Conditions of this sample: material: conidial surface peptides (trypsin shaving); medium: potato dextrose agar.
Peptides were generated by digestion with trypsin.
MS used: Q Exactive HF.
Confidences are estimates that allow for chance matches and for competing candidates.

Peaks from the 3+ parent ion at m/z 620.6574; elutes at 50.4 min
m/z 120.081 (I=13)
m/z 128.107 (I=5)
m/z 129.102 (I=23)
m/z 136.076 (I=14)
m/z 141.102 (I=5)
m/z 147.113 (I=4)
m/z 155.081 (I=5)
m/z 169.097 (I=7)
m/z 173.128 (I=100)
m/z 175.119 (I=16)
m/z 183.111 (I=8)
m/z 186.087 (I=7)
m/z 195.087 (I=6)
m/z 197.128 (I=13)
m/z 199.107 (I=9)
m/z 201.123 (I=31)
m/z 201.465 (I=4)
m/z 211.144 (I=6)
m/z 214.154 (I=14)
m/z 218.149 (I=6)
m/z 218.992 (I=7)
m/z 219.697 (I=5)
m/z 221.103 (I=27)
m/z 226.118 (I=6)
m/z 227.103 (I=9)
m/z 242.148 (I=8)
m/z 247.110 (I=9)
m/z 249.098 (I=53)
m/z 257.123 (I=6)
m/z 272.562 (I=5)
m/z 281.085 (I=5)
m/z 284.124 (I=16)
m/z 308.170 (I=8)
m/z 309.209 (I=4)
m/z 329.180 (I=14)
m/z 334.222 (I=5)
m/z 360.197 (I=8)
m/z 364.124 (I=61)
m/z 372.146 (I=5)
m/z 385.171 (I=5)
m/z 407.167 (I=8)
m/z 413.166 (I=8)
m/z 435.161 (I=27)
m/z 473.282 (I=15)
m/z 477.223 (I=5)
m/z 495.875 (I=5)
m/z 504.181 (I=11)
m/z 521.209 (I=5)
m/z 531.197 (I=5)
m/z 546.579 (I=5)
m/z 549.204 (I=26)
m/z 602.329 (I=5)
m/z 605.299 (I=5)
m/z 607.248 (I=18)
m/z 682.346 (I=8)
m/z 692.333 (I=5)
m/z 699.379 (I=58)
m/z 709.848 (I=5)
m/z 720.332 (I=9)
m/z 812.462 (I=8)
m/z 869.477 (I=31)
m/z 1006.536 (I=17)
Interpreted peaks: [(173.128, "a2"), (175.119, "y1"), (183.111, "b2-H2O"), (201.123, "b2"), (284.124, "PAD internal"), (308.170, "HGI internal"), (329.180, "b3"), (360.197, "y3"), (413.166, "PADE internal"), (473.282, "y4"), (602.329, "y5"), (607.248, "PADEHG internal"), (682.346, "y6-NH3"), (699.379, "y6"), (709.848, "y13++"), (812.462, "y7"), (869.477, "y8"), (1006.536, "y9")]
Peptide call: SLQLPADEHGIPEIGQR
Reliability: very high, 99%
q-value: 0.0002 | Measured neutral mass: 1858.950 Da